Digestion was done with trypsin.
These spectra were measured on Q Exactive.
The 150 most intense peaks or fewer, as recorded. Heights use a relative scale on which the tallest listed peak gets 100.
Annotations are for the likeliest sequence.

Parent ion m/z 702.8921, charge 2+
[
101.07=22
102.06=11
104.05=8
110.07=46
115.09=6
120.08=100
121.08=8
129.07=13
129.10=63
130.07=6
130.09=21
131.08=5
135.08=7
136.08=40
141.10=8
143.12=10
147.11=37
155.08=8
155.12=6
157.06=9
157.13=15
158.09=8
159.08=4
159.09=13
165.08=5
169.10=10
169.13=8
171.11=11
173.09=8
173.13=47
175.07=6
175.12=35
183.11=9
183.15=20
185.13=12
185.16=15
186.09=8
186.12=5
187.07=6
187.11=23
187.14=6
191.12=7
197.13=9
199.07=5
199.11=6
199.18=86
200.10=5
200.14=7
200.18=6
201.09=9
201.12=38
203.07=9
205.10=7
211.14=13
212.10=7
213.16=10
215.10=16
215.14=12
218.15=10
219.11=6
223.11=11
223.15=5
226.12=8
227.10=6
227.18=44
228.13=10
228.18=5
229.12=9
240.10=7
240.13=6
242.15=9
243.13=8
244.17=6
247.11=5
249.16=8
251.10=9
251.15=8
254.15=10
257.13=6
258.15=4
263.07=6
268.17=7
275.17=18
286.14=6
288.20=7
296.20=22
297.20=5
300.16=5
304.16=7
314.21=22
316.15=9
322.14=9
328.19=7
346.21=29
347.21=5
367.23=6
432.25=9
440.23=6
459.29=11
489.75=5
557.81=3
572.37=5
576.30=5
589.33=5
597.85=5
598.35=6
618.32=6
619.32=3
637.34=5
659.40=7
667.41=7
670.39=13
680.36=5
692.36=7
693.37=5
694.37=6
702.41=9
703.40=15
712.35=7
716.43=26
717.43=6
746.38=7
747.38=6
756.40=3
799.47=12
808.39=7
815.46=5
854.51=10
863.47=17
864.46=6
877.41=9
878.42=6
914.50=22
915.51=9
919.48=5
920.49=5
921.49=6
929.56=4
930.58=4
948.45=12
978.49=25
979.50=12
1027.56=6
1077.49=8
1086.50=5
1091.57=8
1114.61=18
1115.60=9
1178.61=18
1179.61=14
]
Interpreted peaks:
a2	199.18
y1-H2O	129.10
b2	227.18
y2-NH3	201.12
y1	147.11
y4	346.21
y8	716.43
y10	978.49
b3-H2O	296.20
y10-CH4SO	914.50
b3	314.21
y1-NH3	130.09
y12	1178.61
y3	275.17
y12-CH4SO	1114.61
y9	863.47
y12 M+1	1179.61
y10 M+1	979.50
y5	459.29
y2	218.15
y10-CH4SO M+1	915.51
internal-IAG	242.15
internal-SLD	316.15
y11	1091.57
imm. M	104.05
b7	746.38
y7	659.40
y2-H2O	200.14
y8 M+1	717.43
a2 M+1	200.18
b7 M+1	747.38
y6	572.37
internal-AGA	200.10
b2 M+1	228.18
y4 M+1	347.21
y10++	489.75
b3-H2O M+1	297.20
y3-NH3	258.15
Possible identities: {"LLSLDM[Oxidation]GSLIAGAK": 0.99}
PTMs: oxidation on M6 | Calculated mass: 1403.7694 Da | Matched intensity: 37% | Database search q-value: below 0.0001 | Observed mass: 1403.770 Da | Residues the ladder does not order: none
Apparently also in the isolation window: DVLEAMQADSGIR (2+, m/z 702.84): y1 175.12, b2 215.10, y2 288.20, b3 328.19, y4 432.25, y6 618.32, y8 877.41, y9 948.45, y10 1077.49